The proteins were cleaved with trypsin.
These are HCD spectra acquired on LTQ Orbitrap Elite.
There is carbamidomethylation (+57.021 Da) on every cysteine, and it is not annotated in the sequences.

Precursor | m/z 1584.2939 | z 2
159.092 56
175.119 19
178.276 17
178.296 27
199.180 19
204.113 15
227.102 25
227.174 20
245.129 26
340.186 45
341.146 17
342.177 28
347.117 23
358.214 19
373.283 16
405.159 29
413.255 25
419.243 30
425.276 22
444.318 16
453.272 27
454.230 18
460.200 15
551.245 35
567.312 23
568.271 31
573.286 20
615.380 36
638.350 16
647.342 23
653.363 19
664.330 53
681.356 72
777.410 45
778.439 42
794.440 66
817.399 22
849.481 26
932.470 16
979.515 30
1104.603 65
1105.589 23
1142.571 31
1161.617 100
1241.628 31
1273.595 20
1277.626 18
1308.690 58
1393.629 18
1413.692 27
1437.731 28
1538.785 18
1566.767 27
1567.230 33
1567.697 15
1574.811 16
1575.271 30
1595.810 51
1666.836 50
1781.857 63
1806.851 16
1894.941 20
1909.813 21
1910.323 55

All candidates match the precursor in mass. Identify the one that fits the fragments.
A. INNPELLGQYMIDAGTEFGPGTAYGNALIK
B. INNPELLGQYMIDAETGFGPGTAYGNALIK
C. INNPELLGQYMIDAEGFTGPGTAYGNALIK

A

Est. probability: 99%
Peak annotations: int. LL-CO = 199.180; int. PE = 227.102; int. LL = 227.174; int. MI = 245.129; int. PEL = 340.186; int. NPE = 341.146; b3 = 342.177; y3 = 373.283; y4 = 444.318; int. PELL = 453.272; int. NPEL = 454.230; b5-NH3 = 551.245; b5 = 568.271; y6 = 615.380; int. PELLGQ = 638.350; a6 = 653.363; b6-NH3 = 664.330; b6 = 681.356; b7-NH3 = 777.410; y7 = 778.439; b7 = 794.440; y8 = 849.481; b9 = 979.515; y11 = 1104.603; b10 = 1142.571; y12 = 1161.617; y13 = 1308.690; y27²⁺ = 1413.692; y14 = 1437.731; y15 = 1538.785; parent-H2O²⁺ = 1575.271; y16 = 1595.810; y17 = 1666.836; y18 = 1781.857; y19 = 1894.941